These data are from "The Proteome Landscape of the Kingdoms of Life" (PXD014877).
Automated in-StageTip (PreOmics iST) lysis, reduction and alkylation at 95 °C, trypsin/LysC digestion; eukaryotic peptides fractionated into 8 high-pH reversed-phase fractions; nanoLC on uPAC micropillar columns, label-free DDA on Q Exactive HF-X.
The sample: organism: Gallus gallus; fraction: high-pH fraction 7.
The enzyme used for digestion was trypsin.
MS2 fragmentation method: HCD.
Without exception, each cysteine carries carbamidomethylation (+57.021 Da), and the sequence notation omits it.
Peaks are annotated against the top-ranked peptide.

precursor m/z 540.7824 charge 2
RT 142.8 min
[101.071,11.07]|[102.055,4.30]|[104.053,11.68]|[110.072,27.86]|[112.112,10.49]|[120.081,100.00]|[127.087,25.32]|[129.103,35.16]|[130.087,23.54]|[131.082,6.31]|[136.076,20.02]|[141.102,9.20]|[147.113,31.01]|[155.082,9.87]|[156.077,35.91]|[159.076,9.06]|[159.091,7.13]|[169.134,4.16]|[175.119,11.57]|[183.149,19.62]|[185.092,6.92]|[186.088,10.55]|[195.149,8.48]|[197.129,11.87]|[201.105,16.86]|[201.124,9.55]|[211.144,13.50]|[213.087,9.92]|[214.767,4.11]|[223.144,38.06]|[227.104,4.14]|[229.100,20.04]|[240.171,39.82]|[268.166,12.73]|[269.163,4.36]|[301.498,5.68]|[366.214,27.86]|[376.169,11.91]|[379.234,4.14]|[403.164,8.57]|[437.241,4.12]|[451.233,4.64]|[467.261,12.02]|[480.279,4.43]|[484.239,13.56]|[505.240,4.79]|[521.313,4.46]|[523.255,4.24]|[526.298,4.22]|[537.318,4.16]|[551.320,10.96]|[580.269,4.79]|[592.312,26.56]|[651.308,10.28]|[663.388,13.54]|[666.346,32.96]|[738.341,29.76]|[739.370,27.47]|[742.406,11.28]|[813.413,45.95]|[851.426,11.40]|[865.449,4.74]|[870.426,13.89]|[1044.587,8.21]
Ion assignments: 156.077 y1 +H | 269.163 y2 +L | 366.214 y3 +P | 592.312 y5 +PE | 739.370 y6 +F | 870.426 y7 +M | 484.239 y8++ +P | 211.144 b2 +LP | 183.149 a2 | 376.169 PMF internal | 437.241 PEPL internal | 102.055 imm(E) | 104.053 imm(M) | 110.072 imm(H) | 120.081 imm(F)
ID: LPMFPEPLH (99%)
Molecular formula: C52H77N11O12S | Protein: DNA (cytosine-5)-methyltransferase 1 (DNMT1, Q92072) | Measured neutral mass: 1079.550 Da | Specificity: one end was not made by the enzyme | Order not fixed by the main ion series: P5-E6